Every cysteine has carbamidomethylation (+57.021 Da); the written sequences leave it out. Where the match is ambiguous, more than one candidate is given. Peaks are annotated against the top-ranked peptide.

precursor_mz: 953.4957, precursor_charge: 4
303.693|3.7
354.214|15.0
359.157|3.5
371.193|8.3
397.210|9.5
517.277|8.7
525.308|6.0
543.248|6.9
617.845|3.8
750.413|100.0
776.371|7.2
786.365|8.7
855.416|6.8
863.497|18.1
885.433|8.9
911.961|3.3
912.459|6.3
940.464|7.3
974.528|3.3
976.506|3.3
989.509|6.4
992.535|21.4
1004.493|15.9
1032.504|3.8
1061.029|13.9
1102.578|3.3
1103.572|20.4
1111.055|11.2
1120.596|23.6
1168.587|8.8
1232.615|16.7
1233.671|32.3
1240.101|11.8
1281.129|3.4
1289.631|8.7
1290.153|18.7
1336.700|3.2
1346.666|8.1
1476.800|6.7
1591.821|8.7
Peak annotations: 354.214 int PQK; 359.157 int TAAD; 371.193 int IQE; 397.210 y3; 517.277 int PQKY; 525.308 y4; 750.413 y6; 786.365 b8; 855.416 b16++; 863.497 y7; 885.433 b9; 911.961 b17++; 912.459 b17++ isotope; 940.464 b18++; 974.528 y8-H2O; 992.535 y8; 1004.493 b19++; 1032.504 b10; 1061.029 b20++; 1102.578 y9-H2O; 1103.572 y9-NH3; 1120.596 y9; 1232.615 b12; 1233.671 y10; 1240.101 b24++; 1281.129 b25-NH3++; 1289.631 b25++; 1290.153 y23++; 1476.800 y13; 1591.821 y14
Candidates:
1. KDPSTAADVFSLPHDQLGQLVDSGVIQEIPQKYSK (high, 99%)
PTMs: none
Elemental formula: C169H268N44O56
Theoretical neutral mass: 3809.9476 Da
Matched intensity: 87%
Backbone bonds with an ion: 19 of 34
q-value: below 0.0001
From protein: Maltose/maltodextrin ABC transporter, sugar-binding protein MalX (malX, Q8DT28)
Position in protein: 82-116
Observed mass: 3809.954 Da
Order not shown by the fragments: K1-D8, S11-L12, P13-Q16, S23-G24, P30-Q31, Y33-K35

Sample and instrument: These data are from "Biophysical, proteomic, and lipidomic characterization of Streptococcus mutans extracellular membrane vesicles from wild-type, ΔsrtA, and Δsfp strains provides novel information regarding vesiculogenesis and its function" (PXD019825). Derived from Streptococcus mutans serotype C. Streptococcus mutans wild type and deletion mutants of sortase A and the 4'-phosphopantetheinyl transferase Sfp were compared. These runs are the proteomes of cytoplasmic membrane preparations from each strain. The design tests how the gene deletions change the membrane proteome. Conditions of this sample: material: cytoplasmic membrane; medium: Terleckyj defined medium; genotype: sfp deletion. The protease used was trypsin. Which instrument? Q Exactive HF.